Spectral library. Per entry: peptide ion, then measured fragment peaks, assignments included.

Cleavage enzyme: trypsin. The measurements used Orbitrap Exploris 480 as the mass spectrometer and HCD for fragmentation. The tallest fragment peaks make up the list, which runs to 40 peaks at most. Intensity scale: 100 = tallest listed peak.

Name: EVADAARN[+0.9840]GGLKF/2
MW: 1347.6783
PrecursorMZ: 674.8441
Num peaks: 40
102.055 7 a1
120.081 8 immonium F
129.102 100
147.112 14
175.118 7
183.113 8
185.164 10
187.144 31
201.123 42 a2
207.112 9
215.139 26
229.118 17 b2
244.164 20
261.155 12
284.160 6
294.181 17 y2
328.226 8
521.312 8 y5
560.789 8 y11 2+
601.311 12 y12-H2O 2+
616.826 6
642.338 58
647.353 15
657.346 8
665.841 25 p-H2O 2+
763.392 7
828.385 16 b8
863.476 7 y8
878.421 11
884.459 7
934.512 8 y9
949.454 16
955.495 15
1020.493 16
1027.517 12 a11
1037.502 15 b11-H2O
1049.540 8 y10
1055.509 30 b11
1120.571 21 y11
1133.582 12
Posterior probability: 98%

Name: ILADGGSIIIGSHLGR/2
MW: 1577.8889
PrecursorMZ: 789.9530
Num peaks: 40
120.081 78
129.102 22
136.075 81
143.117 21 internal IG-CO
165.102 20
171.113 20 internal IG
175.119 30 y1
199.180 95 a2
227.175 86 b2
232.140 22 y2
276.133 38
334.176 20
373.208 30
375.235 24
571.357 44
596.304 23 b7-H2O
614.313 24 b7
623.289 21
626.336 98 y6
676.867 44 y14 2+
727.398 21 b8
733.410 26 y15 2+
739.420 95 y7
773.366 82
852.505 100 y8
888.393 59
917.448 48
965.590 36 y9
987.461 28
1000.490 25
1052.622 25 y10
1064.484 54
1071.523 35
1101.504 47
1109.641 27 y11
1135.523 71
1166.664 47 y12
1248.572 28
1281.689 53 y13
1352.727 82 y14
Posterior probability: 99%

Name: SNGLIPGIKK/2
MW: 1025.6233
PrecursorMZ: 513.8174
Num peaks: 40
102.055 12
110.071 19
120.081 39
129.102 65 y1-H2O
130.086 19 y1-NH3
136.076 46
147.113 33 y1
157.061 14
158.092 12
171.149 16
175.119 83
183.112 15
185.056 12 b2-NH3
187.144 16
201.123 16
202.082 31 b2
228.134 49
259.103 33 b3
268.166 14 internal IPG
271.176 52
275.207 13 y2
283.144 11
288.203 12
327.165 32
341.218 15
355.160 17 b4-NH3
372.187 19 b4
385.218 23
396.260 14 internal PGIK
481.278 14
497.319 14
498.303 44
542.365 100 y5
655.450 35 y6
718.363 15
728.436 11
792.429 17
825.556 35 y8
968.472 13
969.477 15
Posterior probability: 99%

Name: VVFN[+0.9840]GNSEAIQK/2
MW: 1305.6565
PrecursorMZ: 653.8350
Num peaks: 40
101.071 5 immonium Q
120.081 68 immonium F
129.102 19 y1-H2O
130.086 5 y1-NH3
147.113 13 y1
171.149 100 a2
199.144 57 b2
219.149 8 internal VF-CO
247.143 5 internal VF
257.160 4 y2-H2O
258.144 8 y2-NH3
261.155 6
263.101 5 internal FN[+0.9840]
272.171 5
275.171 11 y2
388.254 6 y3
394.181 4
408.190 9
459.292 11 y4
466.216 4
546.258 4 y10-NH3 2+
554.766 42 y10 2+
574.208 4
588.336 6 y5
590.329 37
675.368 10 y6
687.295 4
721.261 4
734.349 4
789.410 9 y7
808.397 4
834.363 5
846.430 21 y8
882.386 7
930.468 12
943.450 4 y9-H2O
944.433 7 y9-NH3
961.457 72 y9
1090.516 7 y10-H2O
1108.525 79 y10
Posterior probability: 99%